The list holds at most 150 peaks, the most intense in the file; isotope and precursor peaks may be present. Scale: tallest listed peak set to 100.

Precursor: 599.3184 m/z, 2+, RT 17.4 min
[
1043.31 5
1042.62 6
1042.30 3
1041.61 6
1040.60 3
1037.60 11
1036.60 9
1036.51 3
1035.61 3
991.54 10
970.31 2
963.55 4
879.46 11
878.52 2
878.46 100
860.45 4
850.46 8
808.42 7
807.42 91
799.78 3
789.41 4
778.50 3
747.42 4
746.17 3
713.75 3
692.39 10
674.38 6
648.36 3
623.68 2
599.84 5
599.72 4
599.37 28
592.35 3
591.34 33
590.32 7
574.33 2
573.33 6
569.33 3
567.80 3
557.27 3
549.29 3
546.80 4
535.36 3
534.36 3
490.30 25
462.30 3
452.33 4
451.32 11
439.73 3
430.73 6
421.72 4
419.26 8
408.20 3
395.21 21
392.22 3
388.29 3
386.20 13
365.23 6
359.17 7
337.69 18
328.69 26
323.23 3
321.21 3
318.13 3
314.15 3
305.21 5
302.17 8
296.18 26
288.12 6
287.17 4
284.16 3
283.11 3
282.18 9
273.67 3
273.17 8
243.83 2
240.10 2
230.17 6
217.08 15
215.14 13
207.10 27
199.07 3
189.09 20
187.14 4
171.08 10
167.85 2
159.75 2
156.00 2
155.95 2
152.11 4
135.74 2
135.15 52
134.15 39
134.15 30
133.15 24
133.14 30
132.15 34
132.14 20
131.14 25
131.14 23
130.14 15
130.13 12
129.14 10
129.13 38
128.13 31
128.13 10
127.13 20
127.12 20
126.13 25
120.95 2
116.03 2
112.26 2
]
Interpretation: [TMTpro]-NATTDALTS
P(correct): 0.99
Mods: a TMTpro tag on the N-terminus
Monoisotopic mass: 1196.6209 Da
Explained intensity: 71%
Backbone bonds with an ion: 7 of 8
Protein match: Ankyrin-3 (Ank3, G5E8K5)
Taxon: Mus musculus
Observed mass: 1196.622 Da
Peak annotations: 207.10 -> y2; 419.26 -> b1; 490.30 -> b2; 591.34 -> b3; 692.39 -> b4; 807.42 -> b5; 878.46 -> b6; 991.54 -> b7; 189.09 -> y2-H2O; 302.17 -> y3-H2O; 573.33 -> b3-H2O; 674.38 -> b4-H2O; 789.41 -> b5-H2O; 860.45 -> b6-H2O; 462.30 -> a2; 850.46 -> a6; 963.55 -> a7; 590.32 -> precursor-H2O(2+); 187.14 -> LT-CO internal; 199.07 -> TD-H2O internal; 215.14 -> LT internal; 217.08 -> TD internal; 288.12 -> TDA internal; 318.13 -> TTD internal; 305.21 -> cleaved tag; 126.13 -> reporter; 127.12 -> reporter; 127.13 -> reporter; 128.13 -> reporter; 128.13 -> reporter; 129.13 -> reporter; 129.14 -> reporter; 130.13 -> reporter; 130.14 -> reporter; 131.14 -> reporter; 131.14 -> reporter; 132.14 -> reporter; 132.15 -> reporter; 133.14 -> reporter; 133.15 -> reporter; 134.15 -> reporter; 134.15 -> reporter; 135.15 -> reporter; 592.35 -> b3 13C; 808.42 -> b5 13C; 879.46 -> b6 13C

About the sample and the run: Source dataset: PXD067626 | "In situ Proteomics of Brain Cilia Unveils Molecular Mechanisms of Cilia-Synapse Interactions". Sample: Mus musculus. Conditions of this sample: extract: streptavidin-enriched biotinylated proteins; fraction: fraction 2. The proteins had been digested by trypsin. Peptides were fragmented with HCD.